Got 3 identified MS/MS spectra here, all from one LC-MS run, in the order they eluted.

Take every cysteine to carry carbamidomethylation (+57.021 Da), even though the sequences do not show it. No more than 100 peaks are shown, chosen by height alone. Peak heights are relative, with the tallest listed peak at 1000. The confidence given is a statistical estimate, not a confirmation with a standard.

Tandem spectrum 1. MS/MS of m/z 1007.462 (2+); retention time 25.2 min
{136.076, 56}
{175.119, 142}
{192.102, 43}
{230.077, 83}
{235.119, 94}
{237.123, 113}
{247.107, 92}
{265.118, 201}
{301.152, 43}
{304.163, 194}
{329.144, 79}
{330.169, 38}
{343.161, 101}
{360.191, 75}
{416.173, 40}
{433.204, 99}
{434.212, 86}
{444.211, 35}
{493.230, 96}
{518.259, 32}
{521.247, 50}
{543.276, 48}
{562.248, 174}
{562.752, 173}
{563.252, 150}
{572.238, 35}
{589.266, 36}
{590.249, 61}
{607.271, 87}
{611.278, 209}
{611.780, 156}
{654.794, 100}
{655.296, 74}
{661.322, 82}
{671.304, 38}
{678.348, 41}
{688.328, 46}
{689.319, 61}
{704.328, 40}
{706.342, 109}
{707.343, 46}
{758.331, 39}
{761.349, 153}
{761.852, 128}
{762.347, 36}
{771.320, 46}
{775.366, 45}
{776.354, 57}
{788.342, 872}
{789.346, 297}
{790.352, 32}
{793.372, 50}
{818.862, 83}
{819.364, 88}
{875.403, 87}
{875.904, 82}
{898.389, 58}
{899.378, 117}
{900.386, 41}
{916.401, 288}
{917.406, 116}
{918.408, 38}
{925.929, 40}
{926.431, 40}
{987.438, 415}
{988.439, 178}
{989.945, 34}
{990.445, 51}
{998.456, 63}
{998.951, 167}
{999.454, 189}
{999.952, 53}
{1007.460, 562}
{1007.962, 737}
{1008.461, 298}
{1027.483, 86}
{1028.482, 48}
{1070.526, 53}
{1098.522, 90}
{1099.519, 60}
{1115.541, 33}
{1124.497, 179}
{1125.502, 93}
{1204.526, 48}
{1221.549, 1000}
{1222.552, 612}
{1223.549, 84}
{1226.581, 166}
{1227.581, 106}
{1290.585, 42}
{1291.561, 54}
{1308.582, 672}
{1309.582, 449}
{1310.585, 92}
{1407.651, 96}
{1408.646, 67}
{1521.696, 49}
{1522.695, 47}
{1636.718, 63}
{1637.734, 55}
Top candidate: YTIDNVSPHAQPEEEER, high, 99%
Calculated mass: 2012.9076 Da
Precursor neutral mass: 2012.909 Da
Fragment assignments: 1221.549 = y10, 788.342 = y6, 1007.962 = p^2+ isotope, 1308.582 = y11, 1222.552 = y10 isotope, 1007.460 = p^2+, 1309.582 = y11 isotope, 987.438 = y8, 1008.461 = p^2+ 2nd isotope, 789.346 = y6 isotope, 916.401 = y7, 611.278 = y10^2+, 265.118 = b2, 304.163 = y2, 999.454 = p-NH3^2+ isotope, 1124.497 = y9, 988.439 = y8 isotope, 562.248 = y4, 998.951 = p-NH3^2+, 1226.581 = b11, 611.780 = y10^2+ isotope, 761.349 = y13^2+, 175.119 = y1, 761.852 = y13^2+ isotope, 899.378 = y7-NH3, 917.406 = y7 isotope, 237.123 = a2, 706.342 = b6, 1227.581 = b11 isotope, 343.161 = internal IDN, 654.794 = y11^2+, 433.204 = y3, 1407.651 = y12, 493.230 = b4, 235.119 = internal PH, 1125.502 = y9 isotope, 1310.585 = y11 2nd isotope, 247.107 = b2-H2O, 1098.522 = b10, 819.364 = y14^2+ isotope, 875.403 = y15^2+, 607.271 = b5, 1027.483 = b9, 434.212 = internal PHAQ, 1223.549 = y10 2nd isotope, 818.862 = y14^2+, 230.077 = internal DN, 875.904 = y15^2+ isotope, 329.144 = internal DNV, 360.191 = b3-H2O, 655.296 = y11^2+ isotope, 1408.646 = y12 isotope, 1636.718 = y14, 998.456 = p-H2O^2+, 590.249 = b5-NH3, 689.319 = b6-NH3, 1099.519 = b10 isotope, 898.389 = y7-H2O, 136.076 = immonium Y, 1637.734 = y14 isotope, 1291.561 = y11-NH3, 1070.526 = a10, 999.952 = p-NH3^2+ 2nd isotope, 793.372 = b7, 1521.696 = y13, 1204.526 = y10-NH3, 1028.482 = b9 isotope, 1522.695 = y13 isotope, 707.343 = b6 isotope, 771.320 = y6-NH3, 688.328 = b6-H2O, 775.366 = b7-H2O, 301.152 = internal NVS, 678.348 = a6, 900.386 = y7-NH3 isotope, 416.173 = y3-NH3, 926.431 = y16^2+ isotope, 704.328 = y12^2+, 925.929 = y16^2+, 918.408 = y7 2nd isotope, 330.169 = internal TID, 589.266 = b5-H2O, 762.347 = y13^2+ 2nd isotope, 444.211 = internal TIDN, 790.352 = y6 2nd isotope

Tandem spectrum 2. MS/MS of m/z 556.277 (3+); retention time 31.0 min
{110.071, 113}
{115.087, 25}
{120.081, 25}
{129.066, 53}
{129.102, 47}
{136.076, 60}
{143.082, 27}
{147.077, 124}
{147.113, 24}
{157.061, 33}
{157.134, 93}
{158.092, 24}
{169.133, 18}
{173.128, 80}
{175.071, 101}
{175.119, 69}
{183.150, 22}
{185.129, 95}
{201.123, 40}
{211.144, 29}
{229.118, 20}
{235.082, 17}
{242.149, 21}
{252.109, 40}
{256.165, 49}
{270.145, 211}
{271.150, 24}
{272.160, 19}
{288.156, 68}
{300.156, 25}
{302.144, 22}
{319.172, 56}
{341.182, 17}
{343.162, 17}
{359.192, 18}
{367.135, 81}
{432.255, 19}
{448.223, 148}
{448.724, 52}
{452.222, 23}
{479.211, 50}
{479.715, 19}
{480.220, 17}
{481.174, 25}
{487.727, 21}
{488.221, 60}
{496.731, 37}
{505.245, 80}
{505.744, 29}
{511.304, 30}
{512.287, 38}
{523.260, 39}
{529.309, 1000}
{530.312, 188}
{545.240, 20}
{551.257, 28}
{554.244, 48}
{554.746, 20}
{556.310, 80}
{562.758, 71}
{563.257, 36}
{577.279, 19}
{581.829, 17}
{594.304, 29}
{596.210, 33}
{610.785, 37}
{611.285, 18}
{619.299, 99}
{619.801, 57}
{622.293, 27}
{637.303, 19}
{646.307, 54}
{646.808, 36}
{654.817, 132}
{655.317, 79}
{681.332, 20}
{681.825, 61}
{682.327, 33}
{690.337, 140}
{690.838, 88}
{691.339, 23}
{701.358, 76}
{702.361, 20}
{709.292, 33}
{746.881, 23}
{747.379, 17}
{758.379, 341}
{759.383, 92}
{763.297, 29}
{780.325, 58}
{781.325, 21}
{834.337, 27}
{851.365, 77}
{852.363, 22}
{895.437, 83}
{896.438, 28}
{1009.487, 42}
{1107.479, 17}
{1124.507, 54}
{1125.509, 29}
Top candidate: SSLAALDNHGGDPLGSR, high, 99%
Calculated mass: 1665.8071 Da
Precursor neutral mass: 1665.809 Da
Fragment assignments: 529.309 = y5, 758.379 = y8, 270.145 = b3-H2O, 530.312 = y5 isotope, 448.223 = y9^2+, 690.337 = y14^2+, 654.817 = y13^2+, 147.077 = a2, 110.071 = immonium H, 175.071 = b2, 619.299 = y12^2+, 185.129 = internal LA, 157.134 = internal LA-CO, 759.383 = y8 isotope, 690.838 = y14^2+ isotope, 895.437 = y9, 367.135 = internal DNH, 505.245 = y10^2+, 173.128 = internal SL-CO, 655.317 = y13^2+ isotope, 701.358 = y7, 562.758 = y11^2+, 175.119 = y1, 288.156 = b3, 681.825 = y14-NH3^2+, 619.801 = y12^2+ isotope, 319.172 = y3, 646.307 = y13-NH3^2+, 1124.507 = y11, 448.724 = y9^2+ isotope, 256.165 = internal LAA, 554.244 = y11-NH3^2+, 1009.487 = y10, 201.123 = internal SL, 252.109 = internal NH, 512.287 = y5-NH3, 496.731 = y10-NH3^2+, 610.785 = y12-NH3^2+, 563.257 = y11^2+ isotope, 646.808 = y13-NH3^2+ isotope, 157.061 = b2-H2O, 682.327 = y14-NH3^2+ isotope, 511.304 = y5-H2O, 1125.509 = y11 isotope, 505.744 = y10^2+ isotope, 211.144 = internal PL, 896.438 = y9 isotope, 143.082 = internal AA, 115.087 = internal AA-CO, 300.156 = internal ALD, 271.150 = b3-H2O isotope, 158.092 = y1-NH3, 691.339 = y14^2+ 2nd isotope, 746.881 = y15^2+, 183.150 = internal PL-CO, 302.144 = y3-NH3, 681.332 = y14-H2O^2+, 554.746 = y11-NH3^2+ isotope, 229.118 = internal LD, 702.361 = y7 isotope, 272.160 = internal SLA, 432.255 = y4, 611.285 = y12-NH3^2+ isotope, 359.192 = b4, 480.220 = internal LDNH, 1107.479 = y11-NH3, 747.379 = y15^2+ isotope, 341.182 = b4-H2O, 343.162 = internal LDN

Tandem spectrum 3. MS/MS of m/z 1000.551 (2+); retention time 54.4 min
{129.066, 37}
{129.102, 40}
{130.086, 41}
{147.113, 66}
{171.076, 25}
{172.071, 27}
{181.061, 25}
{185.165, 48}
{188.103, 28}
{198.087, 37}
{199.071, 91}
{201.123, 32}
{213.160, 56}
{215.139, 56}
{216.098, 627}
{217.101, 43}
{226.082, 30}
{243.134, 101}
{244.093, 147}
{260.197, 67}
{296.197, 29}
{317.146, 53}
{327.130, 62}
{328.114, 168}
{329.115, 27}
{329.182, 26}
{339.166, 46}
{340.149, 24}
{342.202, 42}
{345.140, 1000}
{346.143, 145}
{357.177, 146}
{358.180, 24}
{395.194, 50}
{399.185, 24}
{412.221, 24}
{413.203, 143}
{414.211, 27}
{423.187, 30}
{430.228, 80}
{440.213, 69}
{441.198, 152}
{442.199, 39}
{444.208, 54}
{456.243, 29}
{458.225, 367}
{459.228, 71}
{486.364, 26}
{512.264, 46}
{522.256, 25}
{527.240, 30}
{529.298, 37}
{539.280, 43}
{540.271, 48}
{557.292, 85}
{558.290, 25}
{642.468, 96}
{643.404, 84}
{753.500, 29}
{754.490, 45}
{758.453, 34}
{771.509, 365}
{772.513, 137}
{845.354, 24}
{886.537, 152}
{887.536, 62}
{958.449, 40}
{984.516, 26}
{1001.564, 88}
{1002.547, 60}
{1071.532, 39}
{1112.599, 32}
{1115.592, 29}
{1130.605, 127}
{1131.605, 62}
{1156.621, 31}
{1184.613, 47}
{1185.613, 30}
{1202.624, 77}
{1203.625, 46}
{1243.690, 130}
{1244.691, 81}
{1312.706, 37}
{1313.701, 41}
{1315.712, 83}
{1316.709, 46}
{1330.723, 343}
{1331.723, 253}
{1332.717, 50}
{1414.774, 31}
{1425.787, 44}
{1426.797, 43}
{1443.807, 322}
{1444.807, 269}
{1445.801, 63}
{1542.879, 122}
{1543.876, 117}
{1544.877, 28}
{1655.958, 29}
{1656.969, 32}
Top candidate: TNELVLSLEDDERLLLK, high, 99%
Calculated mass: 1999.0837 Da
Precursor neutral mass: 1999.087 Da
Fragment assignments: 345.140 = b3, 216.098 = b2, 458.225 = b4, 771.509 = y6, 1330.723 = y11, 1443.807 = y12, 1444.807 = y12 isotope, 1331.723 = y11 isotope, 328.114 = b3-NH3, 886.537 = y7, 441.198 = b4-NH3, 244.093 = internal NE, 357.177 = internal NEL, 346.143 = b3 isotope, 772.513 = y6 isotope, 1243.690 = y10, 1130.605 = y9, 1542.879 = y13, 1543.876 = y13 isotope, 243.134 = internal EL, 642.468 = y5, 199.071 = b2-NH3, 557.292 = b5, 1244.691 = y10 isotope, 430.228 = a4, 459.228 = b4 isotope, 440.213 = b4-H2O, 260.197 = y2, 147.113 = y1, 1445.801 = y12 2nd isotope, 887.536 = y7 isotope, 327.130 = b3-H2O, 1131.605 = y9 isotope, 215.139 = internal EL-CO, 213.160 = internal LV, 317.146 = a3, 1332.717 = y11 2nd isotope, 185.165 = internal LV-CO, 540.271 = b5-NH3, 339.166 = internal NEL-H2O, 754.490 = y6-NH3, 1425.787 = y12-H2O, 539.280 = b5-H2O, 217.101 = b2 isotope, 1426.797 = y12-H2O isotope, 342.202 = internal ELV, 1313.701 = y11-NH3, 130.086 = y1-NH3, 129.102 = y1-H2O, 442.199 = b4-NH3 isotope, 198.087 = b2-H2O, 529.298 = a5, 1312.706 = y11-H2O, 1112.599 = y9-H2O, 1656.969 = y14 isotope, 201.123 = internal LS, 226.082 = internal NE-H2O, 1655.958 = y14, 456.243 = internal NELV, 753.500 = y6-H2O, 188.103 = a2, 1544.877 = y13 2nd isotope, 329.115 = b3-NH3 isotope, 486.364 = y4, 358.180 = internal NEL isotope

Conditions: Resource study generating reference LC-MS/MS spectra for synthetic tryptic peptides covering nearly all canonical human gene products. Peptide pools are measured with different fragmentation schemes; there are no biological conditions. Sample conditions: run type: standard. Fragmentation technique: HCD. Sample: chemically synthesised peptides.